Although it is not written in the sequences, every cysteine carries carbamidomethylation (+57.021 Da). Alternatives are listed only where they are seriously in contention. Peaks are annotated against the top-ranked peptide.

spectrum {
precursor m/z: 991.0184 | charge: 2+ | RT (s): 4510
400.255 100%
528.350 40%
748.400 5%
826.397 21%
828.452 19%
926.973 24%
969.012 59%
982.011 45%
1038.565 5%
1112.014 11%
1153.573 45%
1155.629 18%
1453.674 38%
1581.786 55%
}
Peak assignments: 400.255 is y4 | 528.350 is y5 +K | 828.452 is y8 +AND | 1155.629 is y11 +IVD | 826.397 is b8 | 1038.565 is b10 +IV | 1153.573 is b11 +D | 1453.674 is b14 +AND | 1581.786 is b15 +K | 982.011 is precursor-H2O(2+)
Best match: TPVREGADIVDANDKPVGK, 90%
Modified residues: none; Elemental formula: C84H141N25O30; Monoisotopic mass: 1980.0276 Da; Precursor mass error: -2.7 ppm; Matched intensity: 80%; Cleavages seen: 5 of 18; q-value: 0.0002; Protein: aminomethyltransferase (gcvT-I, Q88P67); Protein's organism: Pseudomonas putida; Observed mass: 1980.022 Da; Residues whose order the peaks leave open: T1-D8, I9-V10, A12-D14, P16-K19

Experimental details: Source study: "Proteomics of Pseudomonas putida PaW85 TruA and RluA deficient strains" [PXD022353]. This sample is of Pseudomonas putida KT2440 origin. Conditions of this sample: strain: PaW85 (KT2440 isogenic); material: whole cells; genotype: wild type; medium: M9 glucose + casamino acids; time: mid-log phase. Enzymatic digestion was performed using trypsin. For these measurements the instrument was LTQ Orbitrap XL.